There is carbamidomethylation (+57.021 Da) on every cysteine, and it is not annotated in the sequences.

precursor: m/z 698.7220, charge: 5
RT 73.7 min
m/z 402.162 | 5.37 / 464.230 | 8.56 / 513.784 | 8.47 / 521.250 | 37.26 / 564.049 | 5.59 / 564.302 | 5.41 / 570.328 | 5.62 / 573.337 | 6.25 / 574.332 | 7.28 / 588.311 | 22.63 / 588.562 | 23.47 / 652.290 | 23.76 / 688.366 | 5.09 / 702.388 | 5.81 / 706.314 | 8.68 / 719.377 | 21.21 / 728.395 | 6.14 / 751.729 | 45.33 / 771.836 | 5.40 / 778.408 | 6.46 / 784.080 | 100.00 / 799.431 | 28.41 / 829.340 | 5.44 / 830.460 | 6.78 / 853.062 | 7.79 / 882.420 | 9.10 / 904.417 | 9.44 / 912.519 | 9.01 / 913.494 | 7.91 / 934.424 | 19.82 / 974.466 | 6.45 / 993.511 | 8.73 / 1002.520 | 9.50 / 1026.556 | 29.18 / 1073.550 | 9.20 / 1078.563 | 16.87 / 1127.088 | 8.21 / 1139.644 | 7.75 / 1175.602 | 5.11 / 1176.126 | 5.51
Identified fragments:
521.250,y5
652.290,y6
934.424,y9
706.314,y13++
464.230,y4
974.466,b18++
829.340,y15++
771.836,y14++
402.162,b4
Candidate peptides: {"DANTTEVDPDTKHPVVIDMPEHNPGQMGGTMR": "90%"}
PTMs: none; Molecular formula: C144H229N43O52S3; Mass error: -0.6 ppm; Explained intensity: 21%; Bond coverage: 8 of 31; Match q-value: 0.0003; Species: Nematostella vectensis; Measured neutral mass: 3488.574 Da; Order not fixed by the main ion series: D1-T4, T5-I17, P20-N23, P24-Q26, G29-R32

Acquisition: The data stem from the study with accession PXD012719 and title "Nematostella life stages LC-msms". The analysed material came from Nematostella vectensis. Proteolysis: trypsin. Acquisition details: instrument Q Exactive, fragmentation HCD.